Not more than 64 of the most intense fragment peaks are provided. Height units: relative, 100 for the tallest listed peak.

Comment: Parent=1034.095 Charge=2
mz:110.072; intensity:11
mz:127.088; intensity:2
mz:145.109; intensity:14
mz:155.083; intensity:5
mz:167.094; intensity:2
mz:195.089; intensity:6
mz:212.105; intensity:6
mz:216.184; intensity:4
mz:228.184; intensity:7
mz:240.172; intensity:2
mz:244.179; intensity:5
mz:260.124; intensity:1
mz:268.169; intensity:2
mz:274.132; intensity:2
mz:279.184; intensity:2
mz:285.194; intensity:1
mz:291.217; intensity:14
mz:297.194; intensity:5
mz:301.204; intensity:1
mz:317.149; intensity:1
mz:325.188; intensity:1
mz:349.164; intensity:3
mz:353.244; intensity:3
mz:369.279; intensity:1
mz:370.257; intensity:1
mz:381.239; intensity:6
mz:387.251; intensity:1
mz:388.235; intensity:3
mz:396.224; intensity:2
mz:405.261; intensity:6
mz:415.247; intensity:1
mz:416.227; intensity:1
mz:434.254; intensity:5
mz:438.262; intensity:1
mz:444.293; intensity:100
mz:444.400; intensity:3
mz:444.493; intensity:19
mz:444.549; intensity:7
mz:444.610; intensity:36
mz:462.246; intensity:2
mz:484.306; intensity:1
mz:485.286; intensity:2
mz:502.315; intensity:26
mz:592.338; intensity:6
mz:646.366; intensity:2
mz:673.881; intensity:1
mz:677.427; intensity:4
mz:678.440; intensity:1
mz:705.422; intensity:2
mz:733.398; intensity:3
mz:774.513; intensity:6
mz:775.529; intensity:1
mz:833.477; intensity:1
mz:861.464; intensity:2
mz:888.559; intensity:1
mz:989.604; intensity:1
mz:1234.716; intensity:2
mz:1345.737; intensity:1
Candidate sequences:
  [+144.1021]-VHGPGIQSGTTNK[+144.1021]PNK[+144.1021]	99%
Mods: an iTRAQ 4-plex tag on the N-terminus, an iTRAQ 4-plex tag on K13 and an iTRAQ 4-plex tag on K16
Theoretical neutral mass: 2066.1598 Da
Share of listed intensity explained: 38%
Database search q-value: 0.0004
Protein match: Filamin-A (FLNA, P21333)
Residues: 1360-1375
Neutral mass: 2066.175 Da
Assigned peaks: immonium H at 110.072; intact tag at 145.109; internal-GPG at 212.105; a1 at 216.184; b1 at 244.179; internal-GTT at 260.124; internal-PGI at 268.169; y1 at 291.217; internal-TTN at 317.149; internal-GPGI at 325.188; internal-HGPG at 349.164; a2 at 353.244; b2 at 381.239; y2-H2O at 387.251; y2-NH3 at 388.235; y2 at 405.261; b3 at 438.262; y3-H2O at 484.306; y3-NH3 at 485.286; y3 at 502.315; b5 at 592.338; a6 at 677.427; b6 at 705.422; y4 at 774.513; b7 at 833.477; y5 at 888.559; y6 at 989.604; y9 at 1234.716; y10-NH3 at 1345.737

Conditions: Sample organism: Homo sapiens. Proteins were cut into peptides with trypsin. Spectra were acquired on LTQ Orbitrap Velos.